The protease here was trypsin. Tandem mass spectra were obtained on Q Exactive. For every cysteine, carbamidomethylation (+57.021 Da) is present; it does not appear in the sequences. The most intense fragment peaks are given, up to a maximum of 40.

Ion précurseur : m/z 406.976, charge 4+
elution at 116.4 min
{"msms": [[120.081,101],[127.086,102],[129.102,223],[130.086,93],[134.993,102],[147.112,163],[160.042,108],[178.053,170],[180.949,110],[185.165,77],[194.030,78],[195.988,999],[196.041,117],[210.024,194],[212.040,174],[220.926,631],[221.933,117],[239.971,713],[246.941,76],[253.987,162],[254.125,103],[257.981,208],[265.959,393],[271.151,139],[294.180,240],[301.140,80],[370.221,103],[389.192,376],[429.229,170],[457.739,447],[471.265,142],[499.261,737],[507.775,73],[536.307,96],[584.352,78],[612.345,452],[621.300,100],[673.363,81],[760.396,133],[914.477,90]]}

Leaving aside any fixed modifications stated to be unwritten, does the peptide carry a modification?
Nope.

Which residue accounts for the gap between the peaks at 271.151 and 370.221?
Peak-to-peak difference 99.070; matches valine (V), residue mass 99.068.

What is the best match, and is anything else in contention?
NRVELVGPSHIEFK
Confidence: 0.99
Runners-up: none in contention

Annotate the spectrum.
immonium F	120.08
y1-H2O	129.10
y1-NH3	130.09
y1	147.11
b2-NH3	254.13
b2	271.15
y2	294.18
b3	370.22
y7++	429.23
y8++	457.74
a4	471.27
b4	499.26
y4	536.31
a5	584.35
b5	612.35
y5	673.36
y6	760.40
y8	914.48

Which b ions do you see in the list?
b2, b3, b4 and b5.

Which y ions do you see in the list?
y1, y2, y4, y5, y6, y7 and y8.

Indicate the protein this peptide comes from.
AP-3 complex subunit beta (rb-RA, A0A0C5K8A6), residues 935 to 948 (shared; other genes: 1).

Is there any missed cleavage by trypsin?
No cut occurred after R2, so the count is 1.